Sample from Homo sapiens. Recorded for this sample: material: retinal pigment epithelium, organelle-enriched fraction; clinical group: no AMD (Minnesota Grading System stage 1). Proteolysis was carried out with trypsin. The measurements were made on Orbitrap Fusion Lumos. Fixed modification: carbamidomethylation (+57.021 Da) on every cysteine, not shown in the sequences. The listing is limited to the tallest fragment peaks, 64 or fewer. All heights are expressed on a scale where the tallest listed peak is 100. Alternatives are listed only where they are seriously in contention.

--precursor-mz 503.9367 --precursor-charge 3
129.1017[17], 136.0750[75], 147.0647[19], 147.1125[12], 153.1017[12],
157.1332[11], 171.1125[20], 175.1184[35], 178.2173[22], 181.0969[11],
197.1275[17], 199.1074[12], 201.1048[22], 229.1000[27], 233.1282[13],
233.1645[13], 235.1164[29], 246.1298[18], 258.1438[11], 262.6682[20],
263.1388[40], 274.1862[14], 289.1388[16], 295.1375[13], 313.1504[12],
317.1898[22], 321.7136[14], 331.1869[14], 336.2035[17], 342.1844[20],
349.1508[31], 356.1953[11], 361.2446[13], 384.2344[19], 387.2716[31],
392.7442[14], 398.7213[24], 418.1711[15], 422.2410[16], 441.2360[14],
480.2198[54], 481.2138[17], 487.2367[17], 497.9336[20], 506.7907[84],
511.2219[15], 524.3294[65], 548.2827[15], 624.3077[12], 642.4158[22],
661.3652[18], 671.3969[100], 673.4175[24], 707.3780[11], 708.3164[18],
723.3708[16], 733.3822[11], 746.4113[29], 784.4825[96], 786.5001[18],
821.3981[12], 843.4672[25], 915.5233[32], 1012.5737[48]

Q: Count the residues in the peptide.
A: 13 residues.

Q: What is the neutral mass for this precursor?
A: Take the m/z, subtract 1.00728, multiply what remains by 3, and you get 1508.788 Da.

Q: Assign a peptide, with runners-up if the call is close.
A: QGPTNPMLFHLVR 99%

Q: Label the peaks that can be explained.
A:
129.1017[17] ?, 136.0750[75] ?, 147.0647[19] ?, 147.1125[12] ?, 153.1017[12] ?,
157.1332[11] ?, 171.1125[20] PT-CO internal, 175.1184[35] y1, 178.2173[22] ?, 181.0969[11] PT-H2O internal,
197.1275[17] ?, 199.1074[12] PT internal, 201.1048[22] PM-CO internal, 229.1000[27] PM internal, 233.1282[13] ?,
233.1645[13] ?, 235.1164[29] ?, 246.1298[18] ?, 258.1438[11] ?, 262.6682[20] y4++,
263.1388[40] ?, 274.1862[14] y2, 289.1388[16] ?, 295.1375[13] PTN-H2O internal, 313.1504[12] PTN internal,
317.1898[22] ?, 321.7136[14] ?, 331.1869[14] ?, 336.2035[17] y5++, 342.1844[20] PML internal,
349.1508[31] ?, 356.1953[11] ?, 361.2446[13] ?, 384.2344[19] y6-NH3++, 387.2716[31] y3,
392.7442[14] y6++, 398.7213[24] ?, 418.1711[15] ?, 422.2410[16] ?, 441.2360[14] ?,
480.2198[54] b5-H2O, 481.2138[17] ?, 487.2367[17] ?, 497.9336[20] p-H2O+++, 506.7907[84] y8++,
511.2219[15] ?, 524.3294[65] y4, 548.2827[15] ?, 624.3077[12] ?, 642.4158[22] ?,
661.3652[18] ?, 671.3969[100] y5, 673.4175[24] ?, 707.3780[11] ?, 708.3164[18] b7-H2O,
723.3708[16] ?, 733.3822[11] ?, 746.4113[29] ?, 784.4825[96] y6, 786.5001[18] ?,
821.3981[12] b8-H2O, 843.4672[25] ?, 915.5233[32] y7, 1012.5737[48] y8